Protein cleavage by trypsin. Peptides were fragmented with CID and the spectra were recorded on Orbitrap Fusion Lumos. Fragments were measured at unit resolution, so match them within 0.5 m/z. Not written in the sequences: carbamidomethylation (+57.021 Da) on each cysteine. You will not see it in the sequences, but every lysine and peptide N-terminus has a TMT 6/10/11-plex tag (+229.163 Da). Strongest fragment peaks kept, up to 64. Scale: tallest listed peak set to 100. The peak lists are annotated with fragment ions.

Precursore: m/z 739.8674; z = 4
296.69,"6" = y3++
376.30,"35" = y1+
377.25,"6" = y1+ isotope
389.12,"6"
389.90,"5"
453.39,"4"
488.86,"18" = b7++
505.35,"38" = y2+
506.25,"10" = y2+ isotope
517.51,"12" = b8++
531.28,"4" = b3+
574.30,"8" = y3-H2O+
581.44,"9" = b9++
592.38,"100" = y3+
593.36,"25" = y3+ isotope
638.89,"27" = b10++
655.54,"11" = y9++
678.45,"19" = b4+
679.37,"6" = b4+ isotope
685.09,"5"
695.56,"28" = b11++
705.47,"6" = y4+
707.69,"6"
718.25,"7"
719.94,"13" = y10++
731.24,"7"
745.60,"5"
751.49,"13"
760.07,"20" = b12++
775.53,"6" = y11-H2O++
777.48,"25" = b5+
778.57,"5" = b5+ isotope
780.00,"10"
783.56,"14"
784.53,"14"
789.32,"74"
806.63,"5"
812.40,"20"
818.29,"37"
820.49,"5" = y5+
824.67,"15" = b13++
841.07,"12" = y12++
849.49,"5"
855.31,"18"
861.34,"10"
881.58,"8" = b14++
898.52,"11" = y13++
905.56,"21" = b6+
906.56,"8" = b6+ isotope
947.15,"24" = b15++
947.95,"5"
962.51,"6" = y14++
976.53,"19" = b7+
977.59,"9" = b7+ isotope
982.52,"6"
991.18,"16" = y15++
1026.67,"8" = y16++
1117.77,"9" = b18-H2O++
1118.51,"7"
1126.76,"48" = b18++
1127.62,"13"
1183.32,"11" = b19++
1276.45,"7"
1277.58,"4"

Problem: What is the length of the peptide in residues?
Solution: Its length is 22 residues.

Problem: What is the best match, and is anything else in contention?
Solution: SLTFVQAGQDLEENMDEDISEK (confidence 99%)

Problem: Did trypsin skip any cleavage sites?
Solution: There are none.

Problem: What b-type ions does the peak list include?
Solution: b3, b4, b5, b6, b7, b8, b9, b10, b11, b12, b13, b14, b15, b18 and b19.